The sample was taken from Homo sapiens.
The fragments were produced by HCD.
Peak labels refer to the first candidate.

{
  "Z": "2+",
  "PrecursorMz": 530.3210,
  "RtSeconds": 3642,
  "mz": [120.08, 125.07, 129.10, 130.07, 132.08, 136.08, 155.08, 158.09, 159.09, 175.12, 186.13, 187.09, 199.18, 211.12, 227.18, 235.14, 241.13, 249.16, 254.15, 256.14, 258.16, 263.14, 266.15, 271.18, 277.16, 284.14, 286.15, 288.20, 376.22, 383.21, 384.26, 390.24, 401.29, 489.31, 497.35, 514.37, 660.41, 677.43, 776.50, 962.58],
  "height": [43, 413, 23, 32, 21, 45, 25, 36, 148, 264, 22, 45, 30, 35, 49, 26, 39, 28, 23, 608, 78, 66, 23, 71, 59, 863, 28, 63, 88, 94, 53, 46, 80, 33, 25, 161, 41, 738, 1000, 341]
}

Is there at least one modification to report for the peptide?
No, there is none to report.

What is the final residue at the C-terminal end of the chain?
Arginine (R)

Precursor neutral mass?
In daltons, 1058.627, from (m/z − 1.00728) × 2.

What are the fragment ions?
175.12 y1 | 288.20 y2 | 401.29 y3 | 514.37 y4 | 677.43 y5 | 776.50 y6 | 962.58 y7 | 284.14 b2 | 383.21 b3 | 158.09 y1-NH3 | 271.18 y2-NH3 | 384.26 y3-NH3 | 497.35 y4-NH3 | 660.41 y5-NH3 | 256.14 a2 | 199.18 internal-LL-CO | 227.18 internal-LL | 235.14 internal-VY-CO | 249.16 internal-YL-CO | 258.16 internal-WV-CO | 263.14 internal-VY | 277.16 internal-YL | 286.15 internal-WV | 376.22 internal-VYL | 390.24 internal-YLL | 489.31 internal-VYLL | 136.08 imm. Y | 159.09 imm. W

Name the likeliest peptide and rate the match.
PWVYLLLR
Match confidence: near certain, 98%

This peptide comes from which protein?
Prostaglandin E2 receptor EP3 subtype (PTGER3, P43115), residues 343 to 350; the same sequence is also encoded elsewhere (other genes: 2).

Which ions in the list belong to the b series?
b2 and b3.